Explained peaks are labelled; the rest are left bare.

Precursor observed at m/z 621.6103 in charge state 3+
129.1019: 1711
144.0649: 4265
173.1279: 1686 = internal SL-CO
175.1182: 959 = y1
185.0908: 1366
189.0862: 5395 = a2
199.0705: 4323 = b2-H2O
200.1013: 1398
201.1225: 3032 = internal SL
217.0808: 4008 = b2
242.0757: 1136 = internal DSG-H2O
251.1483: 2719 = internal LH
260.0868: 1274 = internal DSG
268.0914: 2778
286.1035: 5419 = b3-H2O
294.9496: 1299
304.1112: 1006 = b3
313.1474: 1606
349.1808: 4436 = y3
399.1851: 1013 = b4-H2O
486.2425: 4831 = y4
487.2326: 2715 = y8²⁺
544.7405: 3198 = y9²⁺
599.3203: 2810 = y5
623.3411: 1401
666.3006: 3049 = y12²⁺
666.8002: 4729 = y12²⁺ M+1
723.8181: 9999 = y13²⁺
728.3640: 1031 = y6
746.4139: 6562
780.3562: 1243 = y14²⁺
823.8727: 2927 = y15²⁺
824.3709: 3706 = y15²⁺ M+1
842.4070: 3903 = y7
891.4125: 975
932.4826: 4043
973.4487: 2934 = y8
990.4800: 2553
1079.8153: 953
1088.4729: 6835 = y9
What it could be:
  DTSLDSGVDMNELHSSR | 99%
Error: -1.2 ppm
Intensity explained: 75%
Bond coverage: 12 of 16
Protein: Protein FAM171B (FAM171B, Q6P995)
Location: 702-718
Protein's organism: Homo sapiens
Precursor neutral mass: 1861.809 Da

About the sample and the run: The sample was obtained from Homo sapiens. Which fragmentation method? HCD.